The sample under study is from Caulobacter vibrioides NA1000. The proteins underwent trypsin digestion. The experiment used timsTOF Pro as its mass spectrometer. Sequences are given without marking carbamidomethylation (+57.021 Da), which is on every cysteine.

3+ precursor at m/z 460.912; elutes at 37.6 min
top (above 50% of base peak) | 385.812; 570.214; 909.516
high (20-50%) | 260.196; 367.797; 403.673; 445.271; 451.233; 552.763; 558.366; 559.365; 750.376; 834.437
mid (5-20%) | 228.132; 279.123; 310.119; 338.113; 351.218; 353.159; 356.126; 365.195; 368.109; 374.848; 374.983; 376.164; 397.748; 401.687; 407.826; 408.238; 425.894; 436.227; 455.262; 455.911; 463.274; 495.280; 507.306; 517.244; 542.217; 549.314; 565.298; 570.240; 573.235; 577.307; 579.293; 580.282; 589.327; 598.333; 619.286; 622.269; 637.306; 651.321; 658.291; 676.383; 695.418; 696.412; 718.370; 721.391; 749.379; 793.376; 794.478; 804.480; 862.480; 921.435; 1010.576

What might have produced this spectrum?
WDAVDVHLNALK
Conf.: confident, 99%
Could also be: none

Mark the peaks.
y2 260.20, internal HLN 365.20, y7++ 397.75, internal HLNA 436.23, y4 445.27, y8++ 455.26, b9-NH3++ 517.24, b10-NH3++ 552.76, y5 558.37, y6 695.42, y7 794.48, y8 909.52

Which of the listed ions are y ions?
y2, y4, y5, y6, y7 and y8.

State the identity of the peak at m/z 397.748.
The ion y7++ gives the peak at m/z 397.748; it corresponds to the last 7 residues (VHLNALK), charge 2+.